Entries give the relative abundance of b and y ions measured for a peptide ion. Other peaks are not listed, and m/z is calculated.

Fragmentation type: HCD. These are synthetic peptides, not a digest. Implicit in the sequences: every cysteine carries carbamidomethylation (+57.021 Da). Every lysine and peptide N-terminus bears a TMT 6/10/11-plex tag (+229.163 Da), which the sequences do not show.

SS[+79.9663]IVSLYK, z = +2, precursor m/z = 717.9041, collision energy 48
[317.202,919] [b(1)]; [376.276,999] [y(1)]; [484.201,60] [b(2)]
[539.339,689] [y(2)]; [652.423,190] [y(3)]; [739.455,320] [y(4)]
[838.524,100] [y(5)]

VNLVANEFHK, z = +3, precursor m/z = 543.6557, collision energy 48
[257.171,330] [y(2)(2+)]; [329.239,280] [b(1)]; [330.705,10] [y(3)(2+)]
[376.276,789] [y(1)]; [443.282,999] [b(2)]; [513.335,310] [y(2)]
[556.366,759] [b(3)]; [655.434,270] [b(4)]; [660.403,60] [y(3)]
[726.471,150] [b(5)]; [789.446,10] [y(4)]; [840.514,70] [b(6)]
[969.557,20] [b(7)]; [974.526,10] [y(6)]

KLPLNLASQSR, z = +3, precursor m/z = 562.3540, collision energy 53
[175.119,549] [y(1)]; [262.151,160] [y(2)]; [294.218,999] [b(1)(2+)]
[350.760,759] [b(2)(2+)]; [390.210,90] [y(3)]; [399.286,200] [b(3)(2+)]
[455.828,300] [b(4)(2+)]; [477.242,160] [y(4)]; [512.850,500] [b(5)(2+)]
[548.279,180] [y(5)]; [569.392,30] [b(6)(2+)]; [587.428,290] [b(1)]
[661.363,80] [y(6)]; [700.512,70] [b(2)]; [775.406,80] [y(7)]
[888.490,40] [y(8)]; [985.543,70] [y(9)]; [1024.692,40] [b(5)]
[1098.627,30] [y(10)]

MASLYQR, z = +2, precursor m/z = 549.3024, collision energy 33
[175.119,659] [y(1)]; [303.178,40] [y(2)]; [361.211,220] [b(1)]
[432.248,160] [b(2)]; [466.241,40] [y(3)]; [519.280,400] [b(3)]
[579.325,40] [y(4)]; [632.364,999] [b(4)]; [666.357,140] [y(5)]
[737.394,350] [y(6)]; [795.427,579] [b(5)]; [923.486,260] [b(6)]

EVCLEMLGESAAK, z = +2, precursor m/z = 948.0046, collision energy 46
[359.213,999] [b(1)]; [376.276,260] [y(1)]; [447.313,140] [y(2)]
[458.281,350] [b(2)]; [518.350,60] [y(3)]; [605.382,70] [y(4)]
[618.312,470] [b(3)]; [731.396,150] [b(4)]; [734.425,10] [y(5)]
[791.446,50] [y(6)]; [860.439,280] [b(5)]; [904.530,20] [y(7)]
[991.479,70] [b(6)]; [1104.563,20] [b(7)]

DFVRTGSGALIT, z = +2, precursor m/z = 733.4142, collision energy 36
[120.066,40] [y(1)]; [233.150,80] [y(2)]; [345.197,140] [b(1)]
[453.256,20] [b(6)(2+)]; [492.266,40] [b(2)]; [496.772,20] [b(7)(2+)]
[525.282,60] [b(8)(2+)]; [560.801,500] [b(9)(2+)]; [591.334,50] [b(3)]
[617.343,999] [b(10)(2+)]; [673.885,500] [b(11)(2+)]; [747.435,20] [b(4)]
[875.495,20] [y(9)]; [974.563,40] [y(10)]; [1049.558,30] [b(8)]
[1120.595,130] [b(9)]; [1121.631,140] [y(11)]; [1233.679,180] [b(10)]

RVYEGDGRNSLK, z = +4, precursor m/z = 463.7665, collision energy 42
[193.639,260] [b(1)(2+)]; [324.705,50] [b(3)(2+)]; [376.276,999] [y(1)]
[386.271,70] [b(1)]; [388.210,50] [b(8)(3+)]; [389.226,120] [b(4)(2+)]
[417.737,80] [b(5)(2+)]; [452.282,739] [y(6)(2+)]; [475.251,719] [b(6)(2+)]
[489.360,260] [y(2)]; [492.930,40] [b(11)(3+)]; [503.761,170] [b(7)(2+)]
[509.796,50] [y(7)(2+)]; [538.307,310] [y(8)(2+)]; [576.392,160] [y(3)]
[581.812,40] [b(8)(2+)]; [602.828,180] [y(9)(2+)]; [684.359,80] [y(10)(2+)]
[690.435,130] [y(4)]; [733.894,50] [y(11)(2+)]; [738.891,60] [b(11)(2+)]
[949.494,40] [b(6)]; [1006.516,30] [b(7)]

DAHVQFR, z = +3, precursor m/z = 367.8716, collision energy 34
[175.119,330] [y(1)]; [275.161,20] [y(4)(2+)]; [277.150,390] [b(3)(2+)]
[322.187,210] [y(2)]; [326.684,20] [b(4)(2+)]; [343.690,160] [y(5)(2+)]
[345.197,579] [b(1)]; [379.209,70] [y(6)(2+)]; [390.714,50] [b(5)(2+)]
[416.234,999] [b(2)]; [450.246,699] [y(3)]; [464.248,10] [b(6)(2+)]
[549.314,669] [y(4)]; [553.293,430] [b(3)]; [652.362,30] [b(4)]
[686.373,30] [y(5)]

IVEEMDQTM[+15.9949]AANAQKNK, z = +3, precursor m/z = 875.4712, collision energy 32
[343.254,825] [b(1)]; [376.276,405] [y(1)]; [424.292,87] [y(3)(2+)]
[442.323,463] [b(2)]; [488.321,87] [y(4)(2+)]; [490.319,290] [y(2)]
[523.840,87] [y(5)(2+)]; [571.365,536] [b(3)]; [580.861,174] [y(6)(2+)]
[616.380,116] [y(7)(2+)]; [651.898,116] [y(8)(2+)]; [700.408,782] [b(4)]
[831.448,405] [b(5)]; [847.577,203] [y(3)]; [946.475,999] [b(6)]
[975.635,159] [y(4)]; [1046.672,130] [y(5)]; [1074.534,261] [b(7)]
[1160.715,217] [y(6)]; [1175.582,174] [b(8)]; [1231.752,159] [y(7)]
[1302.789,130] [y(8)]

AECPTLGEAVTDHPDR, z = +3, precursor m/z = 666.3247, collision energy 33
[175.119,290] [y(1)]; [262.632,120] [y(4)(2+)]; [290.146,20] [y(2)]
[301.207,50] [b(1)]; [320.146,30] [y(5)(2+)]; [370.670,90] [y(6)(2+)]
[387.199,350] [y(3)]; [420.204,70] [y(7)(2+)]; [430.250,230] [b(2)]
[455.723,120] [y(8)(2+)]; [520.244,20] [y(9)(2+)]; [524.258,999] [y(4)]
[548.755,80] [y(10)(2+)]; [590.281,959] [b(3)]; [639.284,160] [y(5)]
[740.332,490] [y(6)]; [788.381,699] [b(5)]; [839.401,330] [y(7)]
[901.465,200] [b(6)]; [910.438,310] [y(8)]; [958.487,180] [b(7)]
[1039.480,110] [y(9)]; [1087.529,160] [b(8)]; [1096.502,599] [y(10)]
[1158.566,150] [b(9)]; [1209.586,120] [y(11)]; [1257.635,20] [b(10)]
[1310.634,30] [y(12)]; [1473.709,20] [b(12)]

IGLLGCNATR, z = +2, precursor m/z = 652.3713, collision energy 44
[175.119,999] [y(1)]; [276.167,150] [y(2)]; [343.254,470] [b(1)]
[347.204,170] [y(3)]; [400.276,719] [b(2)]; [461.247,100] [y(4)]
[513.360,879] [b(3)]; [621.277,40] [y(5)]; [626.444,400] [b(4)]
[678.299,180] [y(6)]; [683.465,320] [b(5)]; [791.383,120] [y(7)]
[843.496,120] [b(6)]; [904.467,50] [y(8)]; [957.539,120] [b(7)]
[961.488,360] [y(9)]; [1028.576,20] [b(8)]

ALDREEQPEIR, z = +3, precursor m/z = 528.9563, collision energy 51
[175.119,999] [y(1)]; [257.653,20] [y(4)(2+)]; [288.203,769] [y(2)]
[301.207,480] [b(1)]; [343.213,110] [b(4)(2+)]; [407.735,60] [b(5)(2+)]
[414.291,220] [b(2)]; [417.246,60] [y(3)]; [472.256,220] [b(6)(2+)]
[514.298,170] [y(4)]; [528.775,20] [y(8)(2+)]; [529.318,330] [b(3)]
[536.285,80] [b(7)(2+)]; [642.357,40] [y(5)]; [771.400,50] [y(6)]
[900.442,30] [y(7)]; [943.505,20] [b(6)]

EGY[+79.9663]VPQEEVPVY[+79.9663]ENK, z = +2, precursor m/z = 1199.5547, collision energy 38
[359.213,280] [b(1)]; [376.276,450] [y(1)]; [416.234,290] [b(2)]
[490.319,320] [y(2)]; [579.294,160] [y(7)(2+)]; [619.361,170] [y(3)]
[659.264,999] [b(3)]; [758.332,719] [b(4)]; [862.391,160] [y(4)]
[983.444,110] [b(6)]; [1058.512,659] [y(6)]; [1112.486,120] [b(7)]
[1157.581,100] [y(7)]; [1241.529,200] [b(8)]; [1340.597,140] [b(9)]
[1640.777,100] [y(11)]

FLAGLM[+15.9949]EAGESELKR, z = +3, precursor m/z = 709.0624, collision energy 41
[175.119,549] [y(1)]; [266.692,30] [y(2)(2+)]; [323.234,170] [y(3)(2+)]
[377.239,949] [b(1)]; [387.755,100] [y(4)(2+)]; [431.271,430] [y(5)(2+)]
[490.323,589] [b(2)]; [495.793,40] [y(6)(2+)]; [524.303,110] [y(7)(2+)]
[532.377,50] [y(2)]; [559.822,440] [y(8)(2+)]; [561.360,450] [b(3)]
[618.381,999] [b(4)]; [624.343,140] [y(9)(2+)]; [645.461,110] [y(3)]
[731.465,649] [b(5)]; [774.503,60] [y(4)]; [861.536,170] [y(5)]
[878.501,40] [b(6)]; [990.578,60] [y(6)]; [1007.543,30] [b(7)]
[1047.600,260] [y(7)]; [1118.637,210] [y(8)]; [1247.679,130] [y(9)]
[1748.941,50] [y(14)]